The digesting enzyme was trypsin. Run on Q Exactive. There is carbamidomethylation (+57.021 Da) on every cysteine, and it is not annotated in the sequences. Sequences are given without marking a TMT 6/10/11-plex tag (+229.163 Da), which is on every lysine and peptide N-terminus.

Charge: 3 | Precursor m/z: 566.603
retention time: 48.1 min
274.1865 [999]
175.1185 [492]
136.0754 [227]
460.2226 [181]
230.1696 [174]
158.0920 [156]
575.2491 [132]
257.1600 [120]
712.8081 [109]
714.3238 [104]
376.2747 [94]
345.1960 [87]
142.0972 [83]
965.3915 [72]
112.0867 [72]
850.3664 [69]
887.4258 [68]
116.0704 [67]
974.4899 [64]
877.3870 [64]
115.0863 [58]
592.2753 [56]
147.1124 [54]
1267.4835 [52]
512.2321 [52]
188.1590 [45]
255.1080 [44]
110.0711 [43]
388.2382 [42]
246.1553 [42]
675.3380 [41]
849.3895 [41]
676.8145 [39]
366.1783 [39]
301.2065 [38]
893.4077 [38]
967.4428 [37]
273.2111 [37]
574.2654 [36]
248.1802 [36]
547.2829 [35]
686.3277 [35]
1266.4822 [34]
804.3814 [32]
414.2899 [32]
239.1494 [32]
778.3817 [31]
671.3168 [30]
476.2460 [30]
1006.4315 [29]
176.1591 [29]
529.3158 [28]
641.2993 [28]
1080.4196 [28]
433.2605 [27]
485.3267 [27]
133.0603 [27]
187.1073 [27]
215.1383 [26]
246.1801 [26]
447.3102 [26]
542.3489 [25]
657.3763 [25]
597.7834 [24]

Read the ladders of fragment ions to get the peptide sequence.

The 3+ precursor ion, m/z 566.603, has neutral mass 1696.787 Da.

Here is the y series, read from the C-terminus and starting from water plus a proton (19.018):
y1 175.1185: +156.1007 = R
y2 274.1865: +99.0680 = V
y4 476.2460: +202.0595 = a gap that may be A + M, or D + S (this step gives no order)
y5 547.2829: +71.0369 = A
y6 675.3380: +128.0551 = Q
y7 804.3814: +129.0434 = E
y8 967.4428: +163.0614 = Y
Interval from the last y ion to the full peptide (MH+): 730.35 = a gap that this step does not resolve

b series | from N-terminus | start H+ (1.007):
b1 345.1960: +344.1887 = D with the terminal +229.16
b2 460.2226: +115.0266 = D
b3 575.2491: +115.0265 = D

Between the cleavages of b 575.2491 and y 967.4428, by the precursor mass: 156.11 = R

Combined: DDDRYEQA[202.0595 Da]VR. These steps give only the mass of each gap.

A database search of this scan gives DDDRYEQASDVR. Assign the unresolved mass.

The gap of 202.0595 is SD, calculated 202.059.
The peptide's calculated mass is 1696.786 Da.

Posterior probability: 0.99
Ion assignments:
ion	m/z
imm(R-NH3)	112.09
imm(Y)	136.08
y1-NH3	158.09
y1	175.12
tag ion	230.17
y2-NH3	257.16
y2	274.19
b1	345.20
b4++	366.18
b2	460.22
y4	476.25
b6++	512.23
y5	547.28
b3	575.25
y6	675.34
b10++	712.81
b4-NH3	714.32
y7	804.38
b5-NH3	877.39
y8	967.44
b6-NH3	1006.43